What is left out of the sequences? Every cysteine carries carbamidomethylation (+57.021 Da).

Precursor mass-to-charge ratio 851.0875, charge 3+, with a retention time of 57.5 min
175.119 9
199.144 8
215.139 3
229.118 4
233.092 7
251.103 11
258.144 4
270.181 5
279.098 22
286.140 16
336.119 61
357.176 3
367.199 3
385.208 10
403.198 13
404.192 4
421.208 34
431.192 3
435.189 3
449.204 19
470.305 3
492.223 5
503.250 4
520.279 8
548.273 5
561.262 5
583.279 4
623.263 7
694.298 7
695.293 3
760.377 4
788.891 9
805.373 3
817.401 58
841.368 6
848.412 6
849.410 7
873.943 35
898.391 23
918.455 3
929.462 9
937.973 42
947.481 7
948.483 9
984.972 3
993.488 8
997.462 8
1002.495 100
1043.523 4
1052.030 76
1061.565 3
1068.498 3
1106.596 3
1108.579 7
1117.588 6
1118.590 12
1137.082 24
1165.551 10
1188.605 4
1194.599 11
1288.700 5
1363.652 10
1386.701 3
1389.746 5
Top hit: YDGLVEQLGGRPTPAVGFAMGMER
Certainty: 0.99
Modifications: none | Calculated mass: 2550.2359 Da | Precursor error: +1.9 ppm | Explained intensity: 84% | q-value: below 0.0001 | Order not fixed by the main ion series: P12-T13, G21-E23
Ion assignments:
175.119 9 y1
199.144 8 ?
215.139 3 ?
229.118 4 internal VE
233.092 7 ?
251.103 11 a2
258.144 4 ?
270.181 5 internal GLV
279.098 22 b2
286.140 16 internal DGL
336.119 61 b3
357.176 3 internal VEQ
367.199 3 internal PTPA
385.208 10 internal DGLV
403.198 13 ?
404.192 4 ?
421.208 34 a4
431.192 3 b4-18
435.189 3 ?
449.204 19 b4
470.305 3 ?
492.223 5 y4
503.250 4 ?
520.279 8 a5
548.273 5 b5
561.262 5 ?
583.279 4 y11^2
623.263 7 y5
694.298 7 y6
695.293 3 y6 13C
760.377 4 y14^2
788.891 9 y15^2
805.373 3 b7
817.401 58 y16^2
841.368 6 y7
848.412 6 ?
849.410 7 ?
873.943 35 y17^2
898.391 23 y8
918.455 3 b8
929.462 9 ?
937.973 42 y18^2
947.481 7 ?
948.483 9 ?
984.972 3 ?
993.488 8 y19-18^2
997.462 8 y9
1002.495 100 y19^2
1043.523 4 y20-17^2
1052.030 76 y20^2
1061.565 3 ?
1068.498 3 y10
1106.596 3 ?
1108.579 7 y21^2
1117.588 6 ?
1118.590 12 ?
1137.082 24 y22^2
1165.551 10 y11
1188.605 4 b11
1194.599 11 y23^2
1288.700 5 ?
1363.652 10 y13
1386.701 3 b13
1389.746 5 ?

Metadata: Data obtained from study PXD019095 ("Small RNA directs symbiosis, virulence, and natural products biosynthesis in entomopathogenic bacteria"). Sample from Photorhabdus laumondii. Digestion enzyme: trypsin. Instrument | Q Exactive.